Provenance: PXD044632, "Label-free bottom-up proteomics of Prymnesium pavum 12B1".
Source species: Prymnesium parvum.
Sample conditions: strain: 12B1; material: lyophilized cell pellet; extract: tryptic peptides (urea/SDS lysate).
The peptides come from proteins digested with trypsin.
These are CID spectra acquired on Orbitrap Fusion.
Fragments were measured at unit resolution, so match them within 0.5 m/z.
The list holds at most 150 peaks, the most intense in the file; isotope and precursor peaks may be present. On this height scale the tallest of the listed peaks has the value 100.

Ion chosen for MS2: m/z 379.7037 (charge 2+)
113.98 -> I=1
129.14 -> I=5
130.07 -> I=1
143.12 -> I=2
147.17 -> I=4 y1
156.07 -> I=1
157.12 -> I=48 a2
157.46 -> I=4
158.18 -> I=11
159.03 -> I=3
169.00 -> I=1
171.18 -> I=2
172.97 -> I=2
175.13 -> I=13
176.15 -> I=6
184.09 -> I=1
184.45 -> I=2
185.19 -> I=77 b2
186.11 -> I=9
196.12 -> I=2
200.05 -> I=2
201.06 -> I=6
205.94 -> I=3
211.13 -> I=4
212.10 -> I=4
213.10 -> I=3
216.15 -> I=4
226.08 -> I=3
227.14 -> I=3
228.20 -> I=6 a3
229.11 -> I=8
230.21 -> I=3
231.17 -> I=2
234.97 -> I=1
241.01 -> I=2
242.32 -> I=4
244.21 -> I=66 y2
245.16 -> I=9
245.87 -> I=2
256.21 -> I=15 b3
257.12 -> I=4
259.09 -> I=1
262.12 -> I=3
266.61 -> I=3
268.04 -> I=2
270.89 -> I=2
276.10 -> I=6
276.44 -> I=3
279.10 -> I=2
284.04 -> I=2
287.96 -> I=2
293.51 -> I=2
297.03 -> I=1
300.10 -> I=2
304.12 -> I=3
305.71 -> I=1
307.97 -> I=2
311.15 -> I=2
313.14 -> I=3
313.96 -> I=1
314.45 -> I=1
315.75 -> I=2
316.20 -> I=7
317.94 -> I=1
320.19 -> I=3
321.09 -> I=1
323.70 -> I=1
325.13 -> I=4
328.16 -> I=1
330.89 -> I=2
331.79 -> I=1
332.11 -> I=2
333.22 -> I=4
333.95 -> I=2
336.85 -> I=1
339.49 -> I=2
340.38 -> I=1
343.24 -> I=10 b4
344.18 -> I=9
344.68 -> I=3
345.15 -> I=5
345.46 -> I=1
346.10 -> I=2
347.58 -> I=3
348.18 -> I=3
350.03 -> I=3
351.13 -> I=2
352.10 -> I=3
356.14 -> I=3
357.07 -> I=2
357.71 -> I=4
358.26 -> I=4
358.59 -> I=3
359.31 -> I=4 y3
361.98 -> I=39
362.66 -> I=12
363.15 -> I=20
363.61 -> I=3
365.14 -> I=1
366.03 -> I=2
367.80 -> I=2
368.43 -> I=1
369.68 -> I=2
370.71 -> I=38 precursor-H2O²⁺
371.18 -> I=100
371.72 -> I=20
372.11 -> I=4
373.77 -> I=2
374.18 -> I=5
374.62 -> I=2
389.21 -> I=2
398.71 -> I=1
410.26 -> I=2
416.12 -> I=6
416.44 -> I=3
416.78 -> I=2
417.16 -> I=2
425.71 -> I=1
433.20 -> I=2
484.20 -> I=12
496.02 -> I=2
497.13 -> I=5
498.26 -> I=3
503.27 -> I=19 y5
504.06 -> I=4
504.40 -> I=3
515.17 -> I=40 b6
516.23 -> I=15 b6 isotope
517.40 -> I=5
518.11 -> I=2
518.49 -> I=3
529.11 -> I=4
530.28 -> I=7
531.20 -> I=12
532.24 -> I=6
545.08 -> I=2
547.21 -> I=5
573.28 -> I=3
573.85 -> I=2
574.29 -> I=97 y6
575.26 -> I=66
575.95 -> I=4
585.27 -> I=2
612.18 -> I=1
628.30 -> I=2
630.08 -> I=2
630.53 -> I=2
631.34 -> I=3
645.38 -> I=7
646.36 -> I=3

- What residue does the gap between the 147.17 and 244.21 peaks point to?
  Observed 97.04, residue mass 97.05, matched to proline (P).

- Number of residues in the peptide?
  Residue count: 8.

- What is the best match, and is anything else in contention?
  ALASGDPK [99%]

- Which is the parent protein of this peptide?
  Mg-protoporphyrin IX chelatase (AB1Y20_000090, A0AB34K4W5), residues 538 to 545.

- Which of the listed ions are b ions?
  b2, b3, b4 and b6.

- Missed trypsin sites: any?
  Zero.